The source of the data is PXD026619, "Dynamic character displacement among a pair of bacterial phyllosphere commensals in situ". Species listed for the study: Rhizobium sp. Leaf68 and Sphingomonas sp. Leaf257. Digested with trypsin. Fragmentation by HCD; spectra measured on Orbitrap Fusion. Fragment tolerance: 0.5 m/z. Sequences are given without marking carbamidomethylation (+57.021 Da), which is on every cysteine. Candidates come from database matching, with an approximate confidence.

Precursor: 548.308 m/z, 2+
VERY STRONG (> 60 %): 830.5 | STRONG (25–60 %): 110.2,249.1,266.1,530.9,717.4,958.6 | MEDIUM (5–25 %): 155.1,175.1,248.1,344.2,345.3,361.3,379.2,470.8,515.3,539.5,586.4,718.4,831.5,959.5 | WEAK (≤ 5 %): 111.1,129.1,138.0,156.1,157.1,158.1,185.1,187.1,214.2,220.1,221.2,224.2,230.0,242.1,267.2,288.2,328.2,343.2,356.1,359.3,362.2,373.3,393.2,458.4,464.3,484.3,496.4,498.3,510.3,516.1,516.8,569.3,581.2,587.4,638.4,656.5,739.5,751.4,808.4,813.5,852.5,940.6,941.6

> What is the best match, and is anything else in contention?
HQLMAGLGLR [confident]

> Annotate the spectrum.
157.1 y1-H2O; 175.1 y1; 248.1 b2-H2O; 249.1 b2-NH3; 266.1 b2; 288.2 y2; 328.2 y3-NH3; 345.3 y3; 359.3 y7++; 361.3 b3-H2O; 379.2 b3; 458.4 y4; 510.3 b4; 515.3 y5; 539.5 parent-H2O++; 569.3 y6-NH3; 581.2 b5; 586.4 y6; 587.4 y6 iso1; 638.4 b6; 717.4 y7; 718.4 y7 iso1; 751.4 b7; 808.4 b8; 813.5 y8-NH3; 830.5 y8; 831.5 y8 iso1; 940.6 y9-H2O; 941.6 y9-NH3; 958.6 y9; 959.5 y9 iso1